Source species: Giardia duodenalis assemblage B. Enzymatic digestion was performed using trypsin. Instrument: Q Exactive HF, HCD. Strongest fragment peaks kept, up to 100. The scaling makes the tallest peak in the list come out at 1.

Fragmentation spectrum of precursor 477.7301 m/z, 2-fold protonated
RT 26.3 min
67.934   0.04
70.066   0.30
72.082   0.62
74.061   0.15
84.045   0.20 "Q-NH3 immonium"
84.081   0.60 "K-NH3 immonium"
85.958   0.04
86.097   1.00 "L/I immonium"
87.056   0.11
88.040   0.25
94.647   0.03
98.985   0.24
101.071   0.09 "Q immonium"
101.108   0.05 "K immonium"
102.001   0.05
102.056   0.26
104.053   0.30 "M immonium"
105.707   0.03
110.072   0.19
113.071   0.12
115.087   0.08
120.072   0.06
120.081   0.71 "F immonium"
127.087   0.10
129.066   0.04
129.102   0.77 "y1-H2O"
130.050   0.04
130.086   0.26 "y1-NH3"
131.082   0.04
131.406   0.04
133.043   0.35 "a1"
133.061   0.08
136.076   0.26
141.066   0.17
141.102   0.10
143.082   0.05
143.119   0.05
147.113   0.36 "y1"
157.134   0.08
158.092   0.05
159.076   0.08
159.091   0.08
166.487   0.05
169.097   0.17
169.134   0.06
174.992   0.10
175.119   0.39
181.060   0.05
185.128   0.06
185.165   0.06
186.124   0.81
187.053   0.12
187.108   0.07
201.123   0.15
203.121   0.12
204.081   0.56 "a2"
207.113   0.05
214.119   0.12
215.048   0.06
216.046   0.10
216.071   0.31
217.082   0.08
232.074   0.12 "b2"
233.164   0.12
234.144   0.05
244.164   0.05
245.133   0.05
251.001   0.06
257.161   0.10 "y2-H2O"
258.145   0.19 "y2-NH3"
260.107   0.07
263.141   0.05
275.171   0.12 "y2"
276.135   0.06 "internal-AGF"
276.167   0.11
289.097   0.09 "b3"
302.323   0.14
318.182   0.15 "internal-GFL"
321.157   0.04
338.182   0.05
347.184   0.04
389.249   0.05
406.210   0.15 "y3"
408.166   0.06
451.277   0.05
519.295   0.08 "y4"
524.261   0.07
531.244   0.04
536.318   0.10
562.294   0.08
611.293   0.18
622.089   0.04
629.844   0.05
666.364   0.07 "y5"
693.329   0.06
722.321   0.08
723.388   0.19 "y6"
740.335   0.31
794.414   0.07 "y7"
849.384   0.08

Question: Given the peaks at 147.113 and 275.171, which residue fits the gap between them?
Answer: Taking the difference yields 128.058, in agreement with glutamine (Q), residue mass 128.059.

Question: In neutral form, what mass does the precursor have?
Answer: The m/z less the proton mass (1.00728), all multiplied by 2, is 953.446 Da.

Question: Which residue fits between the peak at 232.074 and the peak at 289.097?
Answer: The separation is 57.023, consistent with glycine (G) at residue mass 57.021.

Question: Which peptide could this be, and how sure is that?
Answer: C[Carbamidomethyl]AGFLMQK - firm, 99%

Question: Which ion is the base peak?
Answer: The peak at m/z 86.097 comes from L/I immonium, that is, the immonium ion of leucine or isoleucine.

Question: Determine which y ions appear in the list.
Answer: y1, y2, y3, y4, y5, y6 and y7.

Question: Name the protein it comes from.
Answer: Phosphoglycerate kinase (QR46_0733, A0A132NYP6), residues 176 to 183.

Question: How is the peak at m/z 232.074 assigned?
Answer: The peak at m/z 232.074 is b2: the first 2 residues (CA), charge 1+.